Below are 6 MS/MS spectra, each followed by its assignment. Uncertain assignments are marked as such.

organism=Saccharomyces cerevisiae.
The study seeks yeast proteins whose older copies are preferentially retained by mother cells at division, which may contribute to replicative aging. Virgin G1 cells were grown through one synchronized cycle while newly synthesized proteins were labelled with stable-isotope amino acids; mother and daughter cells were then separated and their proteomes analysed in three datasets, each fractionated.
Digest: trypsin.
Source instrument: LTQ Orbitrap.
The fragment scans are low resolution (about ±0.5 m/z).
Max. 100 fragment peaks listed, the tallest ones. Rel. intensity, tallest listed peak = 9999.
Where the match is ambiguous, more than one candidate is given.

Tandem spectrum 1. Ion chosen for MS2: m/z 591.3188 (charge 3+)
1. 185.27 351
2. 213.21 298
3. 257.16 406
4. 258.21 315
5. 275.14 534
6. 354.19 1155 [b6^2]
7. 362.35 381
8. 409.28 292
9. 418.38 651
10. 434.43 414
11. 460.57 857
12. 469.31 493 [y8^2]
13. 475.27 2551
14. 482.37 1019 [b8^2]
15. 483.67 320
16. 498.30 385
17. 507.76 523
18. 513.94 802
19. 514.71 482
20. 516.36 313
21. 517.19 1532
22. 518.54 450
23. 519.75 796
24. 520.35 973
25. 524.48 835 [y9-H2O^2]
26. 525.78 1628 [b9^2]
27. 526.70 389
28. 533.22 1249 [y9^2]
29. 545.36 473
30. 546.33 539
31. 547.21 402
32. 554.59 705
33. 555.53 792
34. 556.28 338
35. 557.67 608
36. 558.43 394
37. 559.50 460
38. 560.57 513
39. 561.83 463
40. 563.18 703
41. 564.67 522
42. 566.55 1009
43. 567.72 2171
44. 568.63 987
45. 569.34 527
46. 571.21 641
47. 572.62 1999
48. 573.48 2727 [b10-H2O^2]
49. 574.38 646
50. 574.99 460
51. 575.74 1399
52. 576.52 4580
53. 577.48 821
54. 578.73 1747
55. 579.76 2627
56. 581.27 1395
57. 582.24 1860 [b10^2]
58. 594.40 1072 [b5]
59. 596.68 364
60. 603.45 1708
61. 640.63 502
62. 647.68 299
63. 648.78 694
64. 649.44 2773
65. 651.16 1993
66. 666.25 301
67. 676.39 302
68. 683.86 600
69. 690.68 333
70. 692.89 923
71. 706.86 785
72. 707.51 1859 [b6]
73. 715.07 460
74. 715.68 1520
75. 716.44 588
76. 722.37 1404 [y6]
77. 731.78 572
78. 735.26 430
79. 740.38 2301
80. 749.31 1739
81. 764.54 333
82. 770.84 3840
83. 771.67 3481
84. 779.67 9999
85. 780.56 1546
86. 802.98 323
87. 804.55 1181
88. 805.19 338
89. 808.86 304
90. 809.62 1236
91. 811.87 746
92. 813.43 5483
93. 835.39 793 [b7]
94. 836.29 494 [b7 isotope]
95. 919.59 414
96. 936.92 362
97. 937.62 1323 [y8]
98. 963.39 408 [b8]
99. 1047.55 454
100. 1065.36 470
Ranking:
  HDVNQIQQSLQSIQK(+6) [doubtful]

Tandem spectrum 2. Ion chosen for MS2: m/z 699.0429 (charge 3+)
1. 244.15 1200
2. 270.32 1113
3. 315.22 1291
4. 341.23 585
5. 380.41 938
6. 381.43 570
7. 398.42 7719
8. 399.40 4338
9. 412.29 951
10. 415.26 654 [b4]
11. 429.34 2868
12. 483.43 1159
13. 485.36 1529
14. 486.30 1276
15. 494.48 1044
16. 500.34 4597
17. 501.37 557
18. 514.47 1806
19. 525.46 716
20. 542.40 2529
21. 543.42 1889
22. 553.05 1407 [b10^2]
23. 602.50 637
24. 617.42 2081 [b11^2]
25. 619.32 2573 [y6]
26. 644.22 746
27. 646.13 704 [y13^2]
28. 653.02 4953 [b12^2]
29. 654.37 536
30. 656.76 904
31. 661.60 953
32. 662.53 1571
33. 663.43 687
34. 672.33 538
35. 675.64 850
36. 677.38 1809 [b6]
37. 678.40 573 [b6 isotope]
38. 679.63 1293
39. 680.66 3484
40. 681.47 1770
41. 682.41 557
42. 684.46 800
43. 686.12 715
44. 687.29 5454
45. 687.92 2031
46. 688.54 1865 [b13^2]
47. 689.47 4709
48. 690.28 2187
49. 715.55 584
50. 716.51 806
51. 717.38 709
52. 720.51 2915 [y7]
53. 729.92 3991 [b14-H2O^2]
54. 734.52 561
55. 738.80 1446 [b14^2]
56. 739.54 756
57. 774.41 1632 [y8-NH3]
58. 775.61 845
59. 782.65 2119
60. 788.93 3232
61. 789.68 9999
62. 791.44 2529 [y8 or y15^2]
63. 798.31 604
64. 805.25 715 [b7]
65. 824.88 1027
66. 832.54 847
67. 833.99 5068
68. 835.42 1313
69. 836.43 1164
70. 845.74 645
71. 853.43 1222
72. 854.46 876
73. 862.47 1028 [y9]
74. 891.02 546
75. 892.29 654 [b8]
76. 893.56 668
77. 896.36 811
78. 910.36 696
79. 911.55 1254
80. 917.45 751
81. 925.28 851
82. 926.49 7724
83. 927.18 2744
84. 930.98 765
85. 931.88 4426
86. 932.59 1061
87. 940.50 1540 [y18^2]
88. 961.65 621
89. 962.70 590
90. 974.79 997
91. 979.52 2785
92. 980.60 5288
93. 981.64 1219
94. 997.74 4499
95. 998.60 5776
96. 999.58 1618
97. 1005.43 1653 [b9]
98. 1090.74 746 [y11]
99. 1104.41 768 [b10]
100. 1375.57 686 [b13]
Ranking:
  SQAQVYQSIVEAATLANAPK(+6) [confident]
Species: Saccharomyces cerevisiae

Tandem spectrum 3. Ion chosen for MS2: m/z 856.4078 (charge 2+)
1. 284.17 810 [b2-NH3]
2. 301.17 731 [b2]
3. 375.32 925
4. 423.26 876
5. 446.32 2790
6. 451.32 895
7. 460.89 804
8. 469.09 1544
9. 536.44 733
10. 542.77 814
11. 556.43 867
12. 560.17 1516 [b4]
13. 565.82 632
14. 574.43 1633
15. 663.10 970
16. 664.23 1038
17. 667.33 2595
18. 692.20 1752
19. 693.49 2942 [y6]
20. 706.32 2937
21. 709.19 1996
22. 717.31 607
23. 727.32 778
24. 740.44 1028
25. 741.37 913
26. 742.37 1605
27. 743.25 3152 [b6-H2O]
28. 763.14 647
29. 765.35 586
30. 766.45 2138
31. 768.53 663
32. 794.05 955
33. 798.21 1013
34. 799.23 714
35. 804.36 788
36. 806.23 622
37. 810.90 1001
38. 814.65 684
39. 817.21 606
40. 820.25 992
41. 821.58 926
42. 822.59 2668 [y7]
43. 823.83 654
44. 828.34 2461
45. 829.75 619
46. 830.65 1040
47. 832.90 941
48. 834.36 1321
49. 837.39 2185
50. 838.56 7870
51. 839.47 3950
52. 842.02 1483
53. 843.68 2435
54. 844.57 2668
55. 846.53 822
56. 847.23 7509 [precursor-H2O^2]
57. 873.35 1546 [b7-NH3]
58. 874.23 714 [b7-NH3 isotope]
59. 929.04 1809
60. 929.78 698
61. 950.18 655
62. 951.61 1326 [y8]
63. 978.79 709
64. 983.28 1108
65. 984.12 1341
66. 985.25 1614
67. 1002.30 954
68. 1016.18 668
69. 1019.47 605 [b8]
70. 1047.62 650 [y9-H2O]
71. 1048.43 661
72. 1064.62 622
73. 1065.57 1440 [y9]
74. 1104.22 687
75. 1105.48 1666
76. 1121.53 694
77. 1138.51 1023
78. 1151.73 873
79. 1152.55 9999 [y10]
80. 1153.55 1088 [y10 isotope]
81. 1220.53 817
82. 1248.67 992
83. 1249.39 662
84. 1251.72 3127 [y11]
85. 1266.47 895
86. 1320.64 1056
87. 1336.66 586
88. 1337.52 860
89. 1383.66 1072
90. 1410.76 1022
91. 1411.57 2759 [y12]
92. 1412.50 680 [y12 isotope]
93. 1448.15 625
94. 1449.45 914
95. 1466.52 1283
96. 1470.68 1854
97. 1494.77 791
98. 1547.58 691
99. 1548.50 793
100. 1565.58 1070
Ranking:
  WNC(cam)VSNEELQAEVK(+6) [confident]
Species: Saccharomyces cerevisiae

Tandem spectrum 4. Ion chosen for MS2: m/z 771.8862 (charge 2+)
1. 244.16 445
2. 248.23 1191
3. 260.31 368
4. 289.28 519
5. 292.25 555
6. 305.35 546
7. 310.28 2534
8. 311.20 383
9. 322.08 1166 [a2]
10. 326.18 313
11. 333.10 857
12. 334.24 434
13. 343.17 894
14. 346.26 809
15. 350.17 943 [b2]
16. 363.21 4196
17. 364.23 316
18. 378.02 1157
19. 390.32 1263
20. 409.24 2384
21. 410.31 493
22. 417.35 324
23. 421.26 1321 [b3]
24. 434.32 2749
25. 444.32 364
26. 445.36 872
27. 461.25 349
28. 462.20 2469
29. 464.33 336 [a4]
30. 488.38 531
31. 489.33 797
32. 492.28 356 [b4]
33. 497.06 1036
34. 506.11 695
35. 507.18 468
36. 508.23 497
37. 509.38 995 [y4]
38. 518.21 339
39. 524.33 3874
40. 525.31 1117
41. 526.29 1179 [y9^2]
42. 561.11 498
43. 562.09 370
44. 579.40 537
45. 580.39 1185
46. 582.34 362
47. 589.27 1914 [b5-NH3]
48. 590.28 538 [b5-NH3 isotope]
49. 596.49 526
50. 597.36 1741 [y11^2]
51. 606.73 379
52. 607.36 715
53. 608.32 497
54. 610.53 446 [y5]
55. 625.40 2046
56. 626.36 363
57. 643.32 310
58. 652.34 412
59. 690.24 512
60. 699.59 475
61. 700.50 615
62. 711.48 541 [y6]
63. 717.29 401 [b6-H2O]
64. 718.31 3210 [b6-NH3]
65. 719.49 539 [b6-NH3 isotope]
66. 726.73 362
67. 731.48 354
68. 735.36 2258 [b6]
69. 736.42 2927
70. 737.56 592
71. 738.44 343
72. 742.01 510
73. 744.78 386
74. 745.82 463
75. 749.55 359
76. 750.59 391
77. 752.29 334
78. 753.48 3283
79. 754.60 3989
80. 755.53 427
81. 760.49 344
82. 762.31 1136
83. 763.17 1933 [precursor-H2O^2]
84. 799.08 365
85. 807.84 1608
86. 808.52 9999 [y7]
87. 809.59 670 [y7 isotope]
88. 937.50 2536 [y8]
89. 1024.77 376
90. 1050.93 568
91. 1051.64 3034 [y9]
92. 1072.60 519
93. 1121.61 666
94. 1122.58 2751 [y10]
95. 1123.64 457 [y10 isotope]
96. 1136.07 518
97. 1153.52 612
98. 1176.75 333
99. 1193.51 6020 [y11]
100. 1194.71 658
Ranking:
  WYAANEPTTLTNR(+6) [confident]
Species: Saccharomyces cerevisiae

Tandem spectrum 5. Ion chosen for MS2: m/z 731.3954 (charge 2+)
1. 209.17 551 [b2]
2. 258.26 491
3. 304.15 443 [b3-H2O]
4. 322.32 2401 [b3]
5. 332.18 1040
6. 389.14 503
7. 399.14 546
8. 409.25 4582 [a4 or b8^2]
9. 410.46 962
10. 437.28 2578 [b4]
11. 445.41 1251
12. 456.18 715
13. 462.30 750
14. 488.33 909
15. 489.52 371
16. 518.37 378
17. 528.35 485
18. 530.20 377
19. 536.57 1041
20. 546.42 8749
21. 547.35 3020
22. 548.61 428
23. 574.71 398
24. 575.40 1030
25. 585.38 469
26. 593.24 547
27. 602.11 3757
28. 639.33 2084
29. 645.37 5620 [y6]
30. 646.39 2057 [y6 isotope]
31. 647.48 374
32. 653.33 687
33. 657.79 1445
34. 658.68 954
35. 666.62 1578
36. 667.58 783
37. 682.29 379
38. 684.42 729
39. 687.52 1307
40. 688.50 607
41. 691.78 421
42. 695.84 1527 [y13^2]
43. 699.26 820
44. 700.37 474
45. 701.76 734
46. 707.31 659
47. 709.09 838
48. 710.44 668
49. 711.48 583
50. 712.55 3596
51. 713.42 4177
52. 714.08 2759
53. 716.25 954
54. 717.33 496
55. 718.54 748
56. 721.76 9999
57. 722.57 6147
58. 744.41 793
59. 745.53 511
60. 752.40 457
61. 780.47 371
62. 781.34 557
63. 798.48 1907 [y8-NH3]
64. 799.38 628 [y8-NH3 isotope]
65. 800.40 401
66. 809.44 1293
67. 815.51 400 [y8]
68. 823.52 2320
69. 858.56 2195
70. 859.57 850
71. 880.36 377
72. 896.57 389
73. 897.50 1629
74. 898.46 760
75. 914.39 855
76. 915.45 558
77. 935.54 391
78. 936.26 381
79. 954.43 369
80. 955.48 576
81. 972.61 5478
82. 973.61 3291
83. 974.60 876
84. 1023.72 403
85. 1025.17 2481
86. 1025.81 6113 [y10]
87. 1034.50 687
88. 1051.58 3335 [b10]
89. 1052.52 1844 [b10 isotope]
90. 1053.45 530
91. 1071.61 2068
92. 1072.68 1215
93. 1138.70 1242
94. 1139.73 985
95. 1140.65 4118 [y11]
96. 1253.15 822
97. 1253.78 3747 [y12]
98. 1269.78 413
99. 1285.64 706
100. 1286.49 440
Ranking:
  AHIDPLGISFGSNK(+6) [confident]
Species: Saccharomyces cerevisiae

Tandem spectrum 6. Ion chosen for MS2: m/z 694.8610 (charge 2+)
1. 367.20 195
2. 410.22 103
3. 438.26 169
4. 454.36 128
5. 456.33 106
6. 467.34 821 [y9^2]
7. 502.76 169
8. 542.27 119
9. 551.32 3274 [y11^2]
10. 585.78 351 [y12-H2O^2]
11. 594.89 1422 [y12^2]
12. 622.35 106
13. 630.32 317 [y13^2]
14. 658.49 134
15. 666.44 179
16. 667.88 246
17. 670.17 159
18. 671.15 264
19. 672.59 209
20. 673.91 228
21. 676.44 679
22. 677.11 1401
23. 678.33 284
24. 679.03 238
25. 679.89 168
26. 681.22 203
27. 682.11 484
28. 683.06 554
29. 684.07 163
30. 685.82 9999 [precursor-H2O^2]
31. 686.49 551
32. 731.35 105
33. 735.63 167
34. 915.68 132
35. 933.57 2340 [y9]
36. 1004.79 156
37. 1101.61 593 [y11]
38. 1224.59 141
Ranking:
  EASPAPTGSHSLTK(+6) [confident]
Species: Saccharomyces cerevisiae